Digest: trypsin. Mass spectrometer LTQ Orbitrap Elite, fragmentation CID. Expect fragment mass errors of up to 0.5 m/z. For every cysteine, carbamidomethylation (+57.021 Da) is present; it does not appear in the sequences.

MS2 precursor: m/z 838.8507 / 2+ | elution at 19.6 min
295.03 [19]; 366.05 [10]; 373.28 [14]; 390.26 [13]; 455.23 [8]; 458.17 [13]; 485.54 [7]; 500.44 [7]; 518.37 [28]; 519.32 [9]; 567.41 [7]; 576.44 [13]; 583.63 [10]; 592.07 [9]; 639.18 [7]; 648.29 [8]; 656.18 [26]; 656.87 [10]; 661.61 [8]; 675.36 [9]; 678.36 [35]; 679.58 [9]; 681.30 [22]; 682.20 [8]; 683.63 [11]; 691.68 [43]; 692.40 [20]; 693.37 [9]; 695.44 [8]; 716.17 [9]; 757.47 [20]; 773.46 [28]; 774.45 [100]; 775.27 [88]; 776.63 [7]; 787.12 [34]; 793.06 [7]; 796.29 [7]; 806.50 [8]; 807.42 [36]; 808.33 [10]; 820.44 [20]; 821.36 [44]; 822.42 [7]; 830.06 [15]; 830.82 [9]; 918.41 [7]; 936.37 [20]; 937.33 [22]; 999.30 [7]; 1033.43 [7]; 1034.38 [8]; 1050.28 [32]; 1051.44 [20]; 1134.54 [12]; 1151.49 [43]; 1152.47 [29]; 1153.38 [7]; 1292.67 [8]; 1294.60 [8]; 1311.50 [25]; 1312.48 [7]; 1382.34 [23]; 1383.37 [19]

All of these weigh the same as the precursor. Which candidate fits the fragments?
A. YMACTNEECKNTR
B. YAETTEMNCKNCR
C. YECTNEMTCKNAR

Result: A, YMACTNEECKNTR. Count of matched b and y ions: 16 for A, 3 for B and 4 for C.

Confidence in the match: 99%
Marked peaks: b2 at 295.03; b3 at 366.05; y3-NH3 at 373.28; y3 at 390.26; y4 at 518.37; y4 M+1 at 519.32; y9-H2O++ at 567.41; y9++ at 576.44; y10++ at 656.18; y5 at 678.36; y11++ at 691.68; y12++ at 757.47; y6 at 807.42; y6 M+1 at 808.33; precursor-H2O++ at 830.06; y7-H2O at 918.41; y7 at 936.37; b8 at 999.30; y8-NH3 at 1033.43; y8 at 1050.28; y8 M+1 at 1051.44; y9-NH3 at 1134.54; y9 at 1151.49; y9 M+1 at 1152.47; y10-NH3 at 1294.60; y10 at 1311.50; y10 M+1 at 1312.48; y11 at 1382.34; y11 M+1 at 1383.37